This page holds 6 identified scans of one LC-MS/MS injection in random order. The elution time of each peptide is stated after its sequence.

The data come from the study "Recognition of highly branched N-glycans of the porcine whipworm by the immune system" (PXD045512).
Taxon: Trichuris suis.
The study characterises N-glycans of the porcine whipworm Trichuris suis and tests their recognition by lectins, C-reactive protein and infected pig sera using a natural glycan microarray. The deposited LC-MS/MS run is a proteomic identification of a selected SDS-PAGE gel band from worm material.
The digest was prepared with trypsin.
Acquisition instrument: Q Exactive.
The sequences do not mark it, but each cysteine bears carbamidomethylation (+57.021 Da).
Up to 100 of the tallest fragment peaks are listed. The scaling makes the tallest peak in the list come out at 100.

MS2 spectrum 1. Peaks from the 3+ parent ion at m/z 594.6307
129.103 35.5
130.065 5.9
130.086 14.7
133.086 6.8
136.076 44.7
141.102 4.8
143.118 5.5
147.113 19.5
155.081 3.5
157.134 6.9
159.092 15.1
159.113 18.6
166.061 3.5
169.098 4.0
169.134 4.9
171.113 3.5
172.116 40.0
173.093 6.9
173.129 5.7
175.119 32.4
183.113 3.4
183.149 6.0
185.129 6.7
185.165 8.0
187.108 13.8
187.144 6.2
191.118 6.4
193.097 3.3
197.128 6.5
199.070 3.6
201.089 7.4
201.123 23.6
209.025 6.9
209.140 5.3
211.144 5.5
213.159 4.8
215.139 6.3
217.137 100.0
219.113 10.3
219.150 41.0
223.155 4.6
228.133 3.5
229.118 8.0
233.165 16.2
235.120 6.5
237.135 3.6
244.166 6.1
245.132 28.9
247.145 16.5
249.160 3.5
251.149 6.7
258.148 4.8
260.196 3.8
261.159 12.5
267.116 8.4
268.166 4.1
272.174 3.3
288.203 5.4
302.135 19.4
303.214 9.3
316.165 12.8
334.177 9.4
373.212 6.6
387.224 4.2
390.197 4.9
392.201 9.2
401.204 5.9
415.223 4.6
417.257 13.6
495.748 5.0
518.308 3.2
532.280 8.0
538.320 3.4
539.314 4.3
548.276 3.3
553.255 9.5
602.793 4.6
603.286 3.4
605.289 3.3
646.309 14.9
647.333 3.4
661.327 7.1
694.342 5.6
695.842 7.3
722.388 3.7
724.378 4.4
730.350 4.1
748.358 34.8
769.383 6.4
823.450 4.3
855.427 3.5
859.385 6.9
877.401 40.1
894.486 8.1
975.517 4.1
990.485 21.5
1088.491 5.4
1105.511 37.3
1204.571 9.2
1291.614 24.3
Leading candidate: MLFVSVDIESEDNKR (0.99)
Labelled peaks: [(175.119, "y1"), (217.137, "a2"), (245.132, "b2"), (302.135, "int. SVD"), (303.214, "y2"), (316.165, "int. FVS-H2O"), (334.177, "int. FVS"), (392.201, "b3"), (401.204, "int. VSVD"), (417.257, "y3"), (495.748, "y8 2+"), (532.280, "y4"), (553.255, "y9 2+"), (602.793, "y10 2+"), (646.309, "y11 2+"), (661.327, "y5"), (695.842, "y12 2+"), (730.350, "y6-H2O"), (748.358, "y6"), (769.383, "y13 2+"), (859.385, "y7-H2O"), (877.401, "y7"), (990.485, "y8"), (1088.491, "y9-NH3"), (1105.511, "y9"), (1204.571, "y10"), (1291.614, "y11")]
Eluted at 34.2 min

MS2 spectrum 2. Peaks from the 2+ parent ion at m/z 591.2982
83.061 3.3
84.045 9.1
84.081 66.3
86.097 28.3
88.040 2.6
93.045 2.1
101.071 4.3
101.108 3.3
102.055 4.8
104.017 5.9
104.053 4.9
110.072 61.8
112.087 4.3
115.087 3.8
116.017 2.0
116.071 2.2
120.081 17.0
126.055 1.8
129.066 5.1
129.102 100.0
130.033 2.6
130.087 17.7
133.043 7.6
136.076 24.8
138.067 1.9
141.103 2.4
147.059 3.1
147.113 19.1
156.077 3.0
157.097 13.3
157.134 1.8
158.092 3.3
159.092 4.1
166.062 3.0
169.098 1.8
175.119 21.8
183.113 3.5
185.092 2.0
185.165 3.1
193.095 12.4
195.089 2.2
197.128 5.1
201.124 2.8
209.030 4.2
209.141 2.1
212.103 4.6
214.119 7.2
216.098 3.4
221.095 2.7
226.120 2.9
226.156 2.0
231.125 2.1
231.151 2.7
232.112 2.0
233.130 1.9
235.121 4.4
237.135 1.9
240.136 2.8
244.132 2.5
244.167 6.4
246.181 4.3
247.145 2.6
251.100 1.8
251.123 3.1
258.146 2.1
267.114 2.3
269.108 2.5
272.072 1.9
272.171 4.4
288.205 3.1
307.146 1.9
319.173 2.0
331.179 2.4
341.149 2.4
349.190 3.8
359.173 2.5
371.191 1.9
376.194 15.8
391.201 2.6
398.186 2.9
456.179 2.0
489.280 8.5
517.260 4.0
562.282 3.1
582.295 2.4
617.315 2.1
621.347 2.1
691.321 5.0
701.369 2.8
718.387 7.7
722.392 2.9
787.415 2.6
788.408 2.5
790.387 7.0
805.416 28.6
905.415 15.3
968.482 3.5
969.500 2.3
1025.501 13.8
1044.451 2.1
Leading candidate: GVGYSQTIGGSR (0.99)
Labelled peaks: [(84.045, "immonium Q-NH3"), (86.097, "immonium L/I"), (101.071, "immonium Q"), (112.087, "immonium R-NH3"), (129.102, "a2"), (136.076, "immonium Y"), (157.097, "b2"), (158.092, "y1-NH3"), (175.119, "y1"), (214.119, "b3"), (319.173, "y3"), (359.173, "b4-H2O"), (376.194, "y4"), (489.280, "y5"), (582.295, "parent-H2O 2+"), (718.387, "y7"), (805.416, "y8"), (968.482, "y9"), (1025.501, "y10")]
Eluted at 23.3 min

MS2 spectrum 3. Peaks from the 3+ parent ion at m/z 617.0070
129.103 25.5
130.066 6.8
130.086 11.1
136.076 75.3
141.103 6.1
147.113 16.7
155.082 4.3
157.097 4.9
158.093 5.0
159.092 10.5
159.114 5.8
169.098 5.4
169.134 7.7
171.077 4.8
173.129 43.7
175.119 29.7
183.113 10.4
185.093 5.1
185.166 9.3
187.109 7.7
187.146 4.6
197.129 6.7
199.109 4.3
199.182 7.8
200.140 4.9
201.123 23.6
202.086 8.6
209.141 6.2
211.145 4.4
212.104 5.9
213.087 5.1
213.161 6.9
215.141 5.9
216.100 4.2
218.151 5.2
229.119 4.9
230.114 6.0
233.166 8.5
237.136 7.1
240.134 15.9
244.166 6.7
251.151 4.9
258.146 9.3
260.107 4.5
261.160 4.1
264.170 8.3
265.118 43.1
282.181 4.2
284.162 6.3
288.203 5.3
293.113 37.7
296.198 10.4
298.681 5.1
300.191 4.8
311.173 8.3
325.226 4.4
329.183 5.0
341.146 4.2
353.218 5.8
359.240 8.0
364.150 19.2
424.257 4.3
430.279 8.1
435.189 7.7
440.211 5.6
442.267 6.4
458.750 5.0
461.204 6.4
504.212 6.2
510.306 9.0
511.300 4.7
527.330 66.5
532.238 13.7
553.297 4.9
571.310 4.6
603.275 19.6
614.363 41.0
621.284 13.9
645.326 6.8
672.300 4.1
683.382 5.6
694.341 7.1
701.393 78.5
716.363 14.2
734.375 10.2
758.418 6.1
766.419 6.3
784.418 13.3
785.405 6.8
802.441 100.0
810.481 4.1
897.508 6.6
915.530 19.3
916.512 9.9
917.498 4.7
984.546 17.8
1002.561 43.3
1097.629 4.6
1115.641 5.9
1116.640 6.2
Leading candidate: YEAASVLISLTSSPAAIR (0.99)
Labelled peaks: [(136.076, "immonium Y"), (141.103, "int. PA-CO"), (157.097, "int. SP-CO"), (158.093, "y1-NH3"), (159.114, "int. SV-CO"), (169.098, "int. PA"), (173.129, "int. IS-CO"), (175.119, "y1"), (183.113, "int. IS-H2O"), (185.093, "int. SP"), (185.166, "int. VL-CO"), (187.109, "int. SV"), (187.146, "int. LT-CO"), (197.129, "int. LT-H2O"), (201.123, "int. IS"), (212.104, "int. AAS-H2O"), (213.161, "int. VL"), (215.141, "int. LT"), (230.114, "int. AAS"), (240.134, "int. PAA"), (258.146, "int. ASV"), (264.170, "y5 2+"), (265.118, "a2"), (282.181, "int. SVL-H2O"), (288.203, "y2"), (293.113, "b2"), (298.681, "y6-H2O 2+"), (300.191, "int. SVL"), (329.183, "int. AASV"), (353.218, "int. PAAI"), (359.240, "y3"), (364.150, "b3"), (430.279, "y4"), (435.189, "b4"), (504.212, "b5-H2O"), (510.306, "y5-NH3"), (527.330, "y5"), (603.275, "b6-H2O"), (614.363, "y6"), (621.284, "b6"), (683.382, "y7-H2O"), (701.393, "y7"), (716.363, "b7-H2O"), (734.375, "b7"), (802.441, "y8"), (897.508, "y9-H2O"), (915.530, "y9"), (984.546, "y10-H2O"), (1002.561, "y10"), (1097.629, "y11-H2O"), (1115.641, "y11"), (1116.640, "y11 isotope")]
Eluted at 38.9 min

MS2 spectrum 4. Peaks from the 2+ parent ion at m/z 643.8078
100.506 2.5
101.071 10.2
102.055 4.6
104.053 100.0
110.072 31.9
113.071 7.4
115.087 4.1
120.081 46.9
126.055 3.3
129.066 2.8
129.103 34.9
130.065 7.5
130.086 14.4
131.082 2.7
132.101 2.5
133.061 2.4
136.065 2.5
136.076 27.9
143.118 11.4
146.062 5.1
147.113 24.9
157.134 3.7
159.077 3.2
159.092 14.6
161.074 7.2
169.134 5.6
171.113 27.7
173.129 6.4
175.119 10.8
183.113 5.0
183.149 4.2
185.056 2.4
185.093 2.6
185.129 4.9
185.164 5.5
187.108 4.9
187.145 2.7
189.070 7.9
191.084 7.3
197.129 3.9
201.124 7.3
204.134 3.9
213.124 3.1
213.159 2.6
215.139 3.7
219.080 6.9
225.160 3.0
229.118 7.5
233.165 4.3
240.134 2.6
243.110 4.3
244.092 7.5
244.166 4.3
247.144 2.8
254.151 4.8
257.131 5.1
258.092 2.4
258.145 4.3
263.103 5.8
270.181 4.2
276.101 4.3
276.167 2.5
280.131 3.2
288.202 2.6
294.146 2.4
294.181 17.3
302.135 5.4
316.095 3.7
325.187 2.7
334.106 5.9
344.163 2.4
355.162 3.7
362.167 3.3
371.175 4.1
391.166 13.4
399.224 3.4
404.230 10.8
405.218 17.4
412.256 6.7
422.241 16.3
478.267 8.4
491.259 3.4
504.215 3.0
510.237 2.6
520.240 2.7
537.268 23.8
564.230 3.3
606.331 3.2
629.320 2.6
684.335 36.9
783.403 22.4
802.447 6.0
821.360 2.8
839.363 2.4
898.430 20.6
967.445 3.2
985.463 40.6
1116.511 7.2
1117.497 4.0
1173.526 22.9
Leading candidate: LGMSDVFDQFK (0.99)
Labelled peaks: [(101.071, "immonium Q"), (104.053, "immonium M"), (120.081, "immonium F"), (129.103, "y1-H2O"), (130.086, "y1-NH3"), (143.118, "a2"), (147.113, "y1"), (161.074, "int. GM-CO"), (171.113, "b2"), (189.070, "int. GM"), (191.084, "int. MS-CO"), (219.080, "int. MS"), (244.092, "int. DQ"), (247.144, "int. VF"), (258.092, "int. GMS-H2O"), (263.103, "int. FD"), (276.101, "int. GMS"), (294.181, "y2"), (302.135, "int. SDV"), (316.095, "int. MSD-H2O"), (334.106, "int. MSD"), (371.175, "b4-H2O"), (404.230, "y3-H2O"), (405.218, "y3-NH3"), (422.241, "y3"), (504.215, "b5"), (520.240, "y4-NH3"), (537.268, "y4"), (684.335, "y5"), (783.403, "y6"), (898.430, "y7"), (967.445, "y8-H2O"), (985.463, "y8"), (1116.511, "y9"), (1173.526, "y10")]
Eluted at 37.7 min

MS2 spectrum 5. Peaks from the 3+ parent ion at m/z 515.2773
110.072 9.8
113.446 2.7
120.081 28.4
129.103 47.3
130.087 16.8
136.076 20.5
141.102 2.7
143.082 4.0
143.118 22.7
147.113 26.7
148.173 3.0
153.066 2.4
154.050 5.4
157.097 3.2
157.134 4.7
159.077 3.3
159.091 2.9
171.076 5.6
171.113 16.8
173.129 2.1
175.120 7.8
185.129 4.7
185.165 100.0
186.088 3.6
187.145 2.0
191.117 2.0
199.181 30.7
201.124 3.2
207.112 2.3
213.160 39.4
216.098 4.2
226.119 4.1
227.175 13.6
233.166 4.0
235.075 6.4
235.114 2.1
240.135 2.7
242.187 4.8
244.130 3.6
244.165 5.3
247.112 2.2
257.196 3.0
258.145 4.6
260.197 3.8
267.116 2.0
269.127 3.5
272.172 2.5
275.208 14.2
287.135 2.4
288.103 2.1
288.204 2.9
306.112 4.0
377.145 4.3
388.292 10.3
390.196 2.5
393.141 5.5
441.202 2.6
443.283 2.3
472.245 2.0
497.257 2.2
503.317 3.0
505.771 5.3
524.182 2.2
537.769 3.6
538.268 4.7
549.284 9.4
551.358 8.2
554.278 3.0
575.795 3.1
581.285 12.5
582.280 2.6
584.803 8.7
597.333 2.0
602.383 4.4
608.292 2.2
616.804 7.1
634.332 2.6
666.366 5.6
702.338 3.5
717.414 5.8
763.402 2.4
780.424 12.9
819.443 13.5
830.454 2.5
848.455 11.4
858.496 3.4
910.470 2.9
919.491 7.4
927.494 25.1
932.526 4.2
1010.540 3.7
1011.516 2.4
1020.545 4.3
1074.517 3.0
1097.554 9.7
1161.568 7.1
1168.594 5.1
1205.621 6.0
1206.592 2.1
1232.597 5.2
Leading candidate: VLVASM[Oxidation]FNDYLKK (0.99)
Labelled peaks: [(120.081, "immonium F"), (129.103, "y1-H2O"), (130.087, "y1-NH3"), (136.076, "immonium Y"), (143.118, "int. VA-CO"), (147.113, "y1"), (159.077, "int. AS"), (171.113, "int. VA"), (185.165, "a2"), (213.160, "b2"), (235.075, "int. SM[Oxidation]"), (240.135, "int. VAS-H2O"), (242.187, "int. LK"), (257.196, "y2-H2O"), (258.145, "int. VAS"), (275.208, "y2"), (288.103, "int. ASM[Oxidation]-H2O"), (306.112, "int. ASM[Oxidation]"), (377.145, "int. FND"), (388.292, "y3"), (393.141, "int. NDY"), (505.771, "y8-CH4SO 2+"), (524.182, "int. M[Oxidation]FND"), (537.769, "y8 2+"), (538.268, "y8 2+ isotope"), (549.284, "y9-CH4SO 2+"), (551.358, "y4"), (581.285, "y9 2+"), (584.803, "y10-CH4SO 2+"), (608.292, "y10-NH3 2+"), (616.804, "y10 2+"), (763.402, "y6-NH3"), (780.424, "y6"), (910.470, "y7-NH3"), (927.494, "y7"), (1161.568, "y9"), (1168.594, "y10-CH4SO"), (1205.621, "b11-CH4SO"), (1232.597, "y10")]
Eluted at 30.6 min

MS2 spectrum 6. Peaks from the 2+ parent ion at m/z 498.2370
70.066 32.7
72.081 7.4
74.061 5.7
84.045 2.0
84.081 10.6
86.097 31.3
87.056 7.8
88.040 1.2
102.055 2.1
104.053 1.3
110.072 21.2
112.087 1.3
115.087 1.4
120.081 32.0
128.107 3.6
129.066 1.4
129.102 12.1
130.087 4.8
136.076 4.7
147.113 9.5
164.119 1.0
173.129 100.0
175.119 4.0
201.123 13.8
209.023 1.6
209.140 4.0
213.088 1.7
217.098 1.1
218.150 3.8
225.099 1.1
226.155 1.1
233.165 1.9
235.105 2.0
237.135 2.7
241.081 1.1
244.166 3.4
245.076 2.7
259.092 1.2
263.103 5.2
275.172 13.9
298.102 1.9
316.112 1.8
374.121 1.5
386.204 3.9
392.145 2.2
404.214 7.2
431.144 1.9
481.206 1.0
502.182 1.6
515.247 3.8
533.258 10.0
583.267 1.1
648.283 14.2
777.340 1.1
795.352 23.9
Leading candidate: SLFDEEGAK (0.99)
Labelled peaks: [(84.045, "immonium E-H2O"), (84.081, "immonium K-NH3"), (86.097, "immonium L/I"), (88.040, "immonium D"), (102.055, "immonium E"), (120.081, "immonium F"), (129.066, "int. GA"), (129.102, "y1-H2O"), (130.087, "y1-NH3"), (147.113, "y1"), (173.129, "a2"), (201.123, "b2"), (218.150, "y2"), (241.081, "int. EE-H2O"), (245.076, "int. DE"), (259.092, "int. EE"), (263.103, "int. FD"), (275.172, "y3"), (298.102, "int. EEG-H2O"), (316.112, "int. EEG"), (374.121, "int. DEE"), (386.204, "y4-H2O"), (392.145, "int. FDE"), (404.214, "y4"), (431.144, "int. DEEG"), (515.247, "y5-H2O"), (533.258, "y5"), (648.283, "y6"), (777.340, "y7-H2O"), (795.352, "y7")]
Eluted at 26.5 min